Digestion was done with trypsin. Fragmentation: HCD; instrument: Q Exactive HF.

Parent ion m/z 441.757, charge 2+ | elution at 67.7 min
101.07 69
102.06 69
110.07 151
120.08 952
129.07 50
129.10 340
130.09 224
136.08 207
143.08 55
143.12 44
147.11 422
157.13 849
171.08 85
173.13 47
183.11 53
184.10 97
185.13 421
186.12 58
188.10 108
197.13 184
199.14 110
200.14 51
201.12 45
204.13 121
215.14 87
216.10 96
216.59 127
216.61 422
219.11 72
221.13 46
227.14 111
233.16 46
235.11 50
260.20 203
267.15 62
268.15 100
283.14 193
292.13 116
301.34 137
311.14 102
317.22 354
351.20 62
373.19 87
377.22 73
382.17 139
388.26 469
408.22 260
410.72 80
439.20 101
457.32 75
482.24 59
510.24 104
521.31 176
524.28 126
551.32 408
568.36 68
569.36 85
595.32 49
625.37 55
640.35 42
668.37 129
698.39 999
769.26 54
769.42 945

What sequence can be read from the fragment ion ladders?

From precursor m/z 441.757 and charge 2+, the neutral mass comes to 881.499 Da.

We read the y series from the C-terminus, starting from water plus a proton (19.018):
y1 147.11: +128.09 = K
y2 260.20: +113.09 = L/I
y3 317.22: +57.02 = G
y4 388.26: +71.04 = A
y5 551.32: +163.06 = Y
y6 698.39: +147.07 = F
y7 769.42: +71.03 = A
From the final y ion to the full peptide (MH+): 113.09 = L/I

The spectrum matches IAFYAGLK, whose calculated mass is 881.501 Da. The steps do not tell L from I, so the letters chosen there are not shown by the ladders.

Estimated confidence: high, 99%
Ions assigned: 101.07 int AG-CO | 120.08 imm(F) | 129.07 int AG | 129.10 y1-H2O+ | 130.09 y1-NH3+ | 136.08 imm(Y) | 147.11 y1+ | 157.13 a2+ | 185.13 b2+ | 219.11 int AF | 235.11 int YA | 260.20 y2+ | 283.14 int FY-CO | 292.13 int YAG | 311.14 int FY | 317.22 y3+ | 382.17 int AFY | 388.26 y4+ | 439.20 int FYAG | 551.32 y5+ | 698.39 y6+ | 769.42 y7+